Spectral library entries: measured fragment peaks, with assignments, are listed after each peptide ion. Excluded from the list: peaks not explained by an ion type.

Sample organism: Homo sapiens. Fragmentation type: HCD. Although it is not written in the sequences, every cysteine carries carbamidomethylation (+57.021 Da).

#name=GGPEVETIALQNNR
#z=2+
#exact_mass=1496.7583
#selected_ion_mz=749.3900
m/z,abundance,assignment
715.39,100.0,y6
1058.56,62.5,y9
227.10,58.6,internal-PE
644.35,57.2,y5
929.52,47.9,y8
531.27,36.7,y4
828.47,34.3,y7
326.17,27.3,internal-PEV
403.21,26.4,y3
341.15,22.3,b4
175.12,14.2,y1
514.24,13.4,y4-NH3
1157.63,13.2,y10
386.18,10.9,y3-NH3
698.36,10.6,y6-NH3
199.11,10.4,internal-PE-CO
284.13,6.3,internal-GPE
212.10,6.1,b3
323.14,5.9,b4-H2O
440.21,5.9,b5
289.16,4.7,y2
313.15,4.7,a4
422.21,4.5,b5-H2O
412.22,3.6,a5
383.20,3.5,internal-GPEV
272.14,3.1,y2-NH3
231.10,2.8,internal-ET
213.09,2.8,internal-ET-H2O
185.13,2.7,internal-IA
229.12,2.2,internal-EV
Estimated confidence: very strong

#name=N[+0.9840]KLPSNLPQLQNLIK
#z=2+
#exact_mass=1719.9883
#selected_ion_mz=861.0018
m/z,abundance,assignment
1364.79,100.0,y12
953.58,90.9,y8
357.21,62.8,b3
244.13,51.2,b2
339.20,43.0,b3-H2O
129.10,37.5,y1-H2O
682.90,34.0,y12 2+
226.12,33.2,b2-H2O
147.11,20.4,y1
412.22,18.8,internal-LPSN
739.44,15.4,y13 2+
768.43,15.3,b7
260.20,14.4,y2
329.22,14.3,a3
299.14,13.9,internal-PSN
228.13,12.7,internal-NL
243.11,11.3,internal-QN
130.09,10.5,y1-NH3
1267.74,10.4,y11
1066.66,9.6,y9
200.14,9.0,internal-NL-CO
340.19,8.8,b3-NH3
750.42,8.3,b7-H2O
487.32,7.9,y4
1347.76,7.9,y12-NH3
694.39,7.8,internal-PQLQNL
615.38,7.6,y5
Estimated confidence: very strong

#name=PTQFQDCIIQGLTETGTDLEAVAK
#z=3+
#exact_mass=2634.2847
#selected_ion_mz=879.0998
m/z,abundance,assignment
990.43,100.0,b8
903.48,98.2,y9
1004.52,91.5,y10
1234.61,77.0,y12
1103.52,57.1,b9
1133.57,50.2,y11
201.12,44.8,y2-NH3
877.35,44.8,b7
717.32,41.9,b6
602.29,32.2,b5
218.15,30.8,y2
1404.72,30.1,y14
229.12,29.2,internal-DL
846.46,28.1,y8
1288.60,27.6,b11
388.26,23.7,y4
404.12,23.4,internal-QDC
147.11,23.4,y1
299.17,22.6,a3
962.43,22.2,a8
745.41,20.8,y7
327.17,19.8,b3
242.15,19.3,internal-IQ
630.38,19.2,y6
474.24,18.8,b4
1115.56,18.2,y11-H2O
309.16,17.2,b3-H2O
1386.71,17.1,y14-H2O
1216.61,17.0,y12-H2O
389.15,16.9,internal-DCI
231.10,15.9,internal-TE
973.41,15.3,b8-NH3
517.30,14.9,y5
1231.58,14.7,b10
Estimated confidence: very strong

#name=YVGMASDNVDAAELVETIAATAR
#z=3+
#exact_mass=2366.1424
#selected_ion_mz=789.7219
m/z,abundance,assignment
832.45,100.0,y8
489.28,68.8,y5
703.41,58.0,y7
931.52,51.5,y9
418.24,39.9,y4
602.36,34.1,y6
1323.56,28.4,b13
235.14,20.9,a2
175.12,19.5,y1
136.08,19.0,immonium Y
347.20,18.8,y3
102.06,17.8,immonium E
1123.48,14.4,b11
201.09,14.2,internal-AE
229.12,13.2,internal-VE
1044.61,13.2,y10
320.16,12.7,b3
1194.51,12.4,b12
1052.43,12.1,b10
814.44,11.7,y8-H2O
201.12,11.5,internal-VE-CO
263.14,9.4,b2
185.17,9.4,internal-LV-CO
937.41,9.1,b9
246.16,9.0,y2
1173.65,9.0,y11
187.14,8.6,internal-TI-CO
215.14,8.5,internal-TI
522.24,8.3,b5
213.16,6.6,internal-LV
272.12,6.0,internal-AAE
173.09,5.8,internal-AT
1436.64,5.6,b14
243.13,5.3,internal-EL
104.05,5.2,immonium M
288.14,5.1,internal-VGM
258.11,4.8,internal-DAA
838.34,4.7,b8
143.08,4.3,internal-AA
1306.52,3.9,b13-NH3
Estimated confidence: very strong